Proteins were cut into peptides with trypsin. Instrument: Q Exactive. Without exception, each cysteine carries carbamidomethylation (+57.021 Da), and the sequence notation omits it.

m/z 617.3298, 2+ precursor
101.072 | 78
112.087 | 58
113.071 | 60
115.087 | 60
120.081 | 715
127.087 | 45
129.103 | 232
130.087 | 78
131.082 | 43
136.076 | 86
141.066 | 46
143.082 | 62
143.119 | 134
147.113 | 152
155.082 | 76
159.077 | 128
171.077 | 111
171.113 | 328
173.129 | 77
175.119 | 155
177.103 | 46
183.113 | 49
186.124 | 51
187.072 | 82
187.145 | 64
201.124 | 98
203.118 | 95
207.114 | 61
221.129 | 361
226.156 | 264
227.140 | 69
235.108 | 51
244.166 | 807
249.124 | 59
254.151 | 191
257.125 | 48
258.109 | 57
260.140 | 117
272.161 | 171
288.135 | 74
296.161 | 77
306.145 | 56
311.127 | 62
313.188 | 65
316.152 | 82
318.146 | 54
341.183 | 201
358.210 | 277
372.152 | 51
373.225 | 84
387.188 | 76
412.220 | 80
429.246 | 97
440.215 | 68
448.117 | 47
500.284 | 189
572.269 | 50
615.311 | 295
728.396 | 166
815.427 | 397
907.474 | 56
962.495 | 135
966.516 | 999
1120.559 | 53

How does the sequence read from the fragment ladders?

Since the precursor at m/z 617.3298 has charge 2+, its neutral mass is 1232.645 Da.

The y series is read from the C-terminus and starts from water plus a proton (19.018):
y1 147.113: +128.095 = K
y2 244.166: +97.053 = P
y3 358.210: +114.044 = N
y4 429.246: +71.036 = A
y5 500.284: +71.038 = A
y6 615.311: +115.027 = D
y7 728.396: +113.085 = L/I
y8 815.427: +87.031 = S
y9 962.495: +147.068 = F
y11 1120.559: +158.064 = a mass that would fit A + S, or G + T
MH+ exceeds the last y ion by 113.09, corresponding to L/I

Here is the b series, read from the N-terminus and starting from a proton (1.007):
b2 171.113: +170.106 = a mass that would fit A + V, or G + L/I
b3 272.161: +101.048 = T

The complement of y 1120.559 lies 57.01 from b 171.113: G

LGTFSLDAANPK is the matched peptide, and its calculated mass is 1232.640 Da. These steps cannot tell L from I.

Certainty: 99%
Annotation:
115.087	AA-CO internal
120.081	Imm-F
129.103	y1-H2O+
130.087	y1-NH3+
131.082	GT-CO internal
141.066	GT-H2O internal
143.082	AA internal
143.119	a2+
147.113	y1+
159.077	GT internal
171.113	b2+
173.129	SL-CO internal
183.113	SL-H2O internal
187.072	DA internal
201.124	SL internal
207.114	FS-CO internal
221.129	TF-CO internal
226.156	y2-H2O+
227.140	y2-NH3+
235.108	FS internal
244.166	y2+
249.124	TF internal
254.151	b3-H2O+
257.125	AAN internal
258.109	DAA internal
272.161	b3+
288.135	GTF-H2O internal
306.145	GTF internal
316.152	SLD internal
341.183	y3-NH3+
358.210	y3+
372.152	DAAN internal
387.188	SLDA internal
412.220	y4-NH3+
429.246	y4+
500.284	y5+
615.311	y6+
728.396	y7+
815.427	y8+
962.495	y9+
1120.559	y11+